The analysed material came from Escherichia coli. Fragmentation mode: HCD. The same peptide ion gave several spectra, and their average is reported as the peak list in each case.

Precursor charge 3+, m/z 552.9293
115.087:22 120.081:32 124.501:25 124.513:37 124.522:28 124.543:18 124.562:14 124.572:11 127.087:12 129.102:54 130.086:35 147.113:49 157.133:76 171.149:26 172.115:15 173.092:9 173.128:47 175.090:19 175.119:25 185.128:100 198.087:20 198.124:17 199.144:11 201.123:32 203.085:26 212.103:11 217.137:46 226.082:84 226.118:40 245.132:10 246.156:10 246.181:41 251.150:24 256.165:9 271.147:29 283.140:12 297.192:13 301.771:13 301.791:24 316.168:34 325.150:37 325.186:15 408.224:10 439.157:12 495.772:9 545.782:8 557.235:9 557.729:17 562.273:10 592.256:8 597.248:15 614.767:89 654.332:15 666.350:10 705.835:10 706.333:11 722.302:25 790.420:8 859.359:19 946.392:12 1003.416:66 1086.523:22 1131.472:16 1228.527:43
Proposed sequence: IAMLPQGSHC[Carbamidomethyl]NSWR, probability 0.99
Modified residues: carbamidomethylation on C10 | Bonds covered: 10 of 13 | Protein match: DNA polymerase III subunit psi (holD, P28632) | Position in protein: 76-89 | Species: Escherichia coli | Order not fixed by the main ion series: I1-A2, N11-W13
Assignments: a2 = 157.133 | y1 = 175.119 | b2 = 185.128 | int PQG = 283.140 | b3 = 316.168 | y9-18^2 = 557.235 | y9-17^2 = 557.729 | y4 = 562.273 | y10^2 = 614.767 | y5 = 722.302 | y6 = 859.359 | y7 = 946.392 | y8 = 1003.416 | y9 = 1131.472 | y10 = 1228.527